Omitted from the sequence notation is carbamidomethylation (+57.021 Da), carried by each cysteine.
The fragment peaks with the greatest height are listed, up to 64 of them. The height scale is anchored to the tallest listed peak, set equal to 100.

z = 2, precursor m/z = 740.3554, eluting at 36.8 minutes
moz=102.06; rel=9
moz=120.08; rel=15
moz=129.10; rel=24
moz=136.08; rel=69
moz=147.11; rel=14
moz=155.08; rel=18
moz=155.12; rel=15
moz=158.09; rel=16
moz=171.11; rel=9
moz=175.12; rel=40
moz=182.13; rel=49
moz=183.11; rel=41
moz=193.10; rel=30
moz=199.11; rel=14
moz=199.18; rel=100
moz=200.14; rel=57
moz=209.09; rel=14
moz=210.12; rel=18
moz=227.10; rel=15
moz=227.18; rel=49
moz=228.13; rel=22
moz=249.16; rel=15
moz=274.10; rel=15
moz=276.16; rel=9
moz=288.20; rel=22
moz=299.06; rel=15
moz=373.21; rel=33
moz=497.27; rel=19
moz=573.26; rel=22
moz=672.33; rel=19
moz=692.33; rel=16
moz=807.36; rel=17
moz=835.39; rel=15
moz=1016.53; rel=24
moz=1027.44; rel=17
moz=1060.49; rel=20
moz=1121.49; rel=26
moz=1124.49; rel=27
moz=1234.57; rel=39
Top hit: LIEPGYDAM(+15.99)TPEK (high)
Modified residues: oxidation on M9 | Formula: C65H102N14O23S | Monoisotopic mass: 1478.6963 Da | Share of listed intensity explained: 40%
Fragment ions: y1 = 147.11 | y2 = 276.16 | y3 = 373.21 | y6 = 692.33 | y7 = 807.36 | y9 = 1027.44 | y10 = 1124.49 | b2 = 227.18 | y1-H2O = 129.10 | y10-CH4SO = 1060.49 | a2 = 199.18 | imm E = 102.06 | imm Y = 136.08

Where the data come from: Origin (species): Synechococcus elongatus PCC 7942 = FACHB-805. Conditions of this sample: strain: PCC 7942; material: isolated thylakoid membranes; genotype: wild type; medium: BG11; treatment: growth light (40 µmol photons m-2 s-1); time: 14 days. Proteins were subjected to digestion with trypsin. Measurements were performed with Q Exactive as the instrument.